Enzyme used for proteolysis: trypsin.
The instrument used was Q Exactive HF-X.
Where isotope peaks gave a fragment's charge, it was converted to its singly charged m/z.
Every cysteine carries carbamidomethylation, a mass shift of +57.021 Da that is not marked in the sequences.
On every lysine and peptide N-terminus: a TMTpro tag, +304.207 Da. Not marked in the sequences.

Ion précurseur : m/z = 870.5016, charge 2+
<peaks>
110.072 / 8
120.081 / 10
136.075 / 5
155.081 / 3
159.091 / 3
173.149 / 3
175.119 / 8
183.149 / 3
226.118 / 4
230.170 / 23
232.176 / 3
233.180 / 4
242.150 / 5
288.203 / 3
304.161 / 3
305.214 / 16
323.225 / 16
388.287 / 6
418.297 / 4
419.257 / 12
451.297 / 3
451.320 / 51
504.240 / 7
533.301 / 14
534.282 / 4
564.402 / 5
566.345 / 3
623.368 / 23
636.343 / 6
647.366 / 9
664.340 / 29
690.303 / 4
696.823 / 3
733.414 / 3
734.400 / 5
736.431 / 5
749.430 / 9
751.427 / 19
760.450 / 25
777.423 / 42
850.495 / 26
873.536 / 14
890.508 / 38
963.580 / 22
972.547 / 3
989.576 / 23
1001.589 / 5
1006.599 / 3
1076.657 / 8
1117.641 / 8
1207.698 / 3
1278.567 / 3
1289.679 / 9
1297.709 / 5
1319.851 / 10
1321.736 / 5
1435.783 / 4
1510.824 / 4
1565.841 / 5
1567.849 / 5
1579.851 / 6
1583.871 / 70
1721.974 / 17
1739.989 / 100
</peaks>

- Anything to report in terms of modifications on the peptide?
  No, none.

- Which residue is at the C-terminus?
  The residue is lysine (K).

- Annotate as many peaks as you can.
  prec: 1739.989
y1: 451.320
b4: 777.423
b5: 890.508
b3: 664.340
y5: 850.495
y3: 623.368
b6: 989.576
y6: 963.580
y4: 751.427
cleaved tag: 305.214
b2: 533.301
b1: 419.257
b9: 1289.679
a4: 749.430
y7: 1076.657
b7: 1117.641
a3: 636.343
y4-NH3: 734.400
y9: 1321.736
b6-NH3: 972.547
y8: 1207.698
y2: 566.345
y4-H2O: 733.414

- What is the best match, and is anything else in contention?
  NNMIIVQGDK, probability 99%

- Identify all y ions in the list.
  y1, y2, y3, y4, y5, y6, y7, y8 and y9.

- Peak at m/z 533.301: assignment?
  The ion b2 gives the peak at m/z 533.301; it corresponds to the first 2 residues (NN), charge 1+.

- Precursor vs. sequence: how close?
  The expected m/z is 870.5021, making the error -0.6 ppm.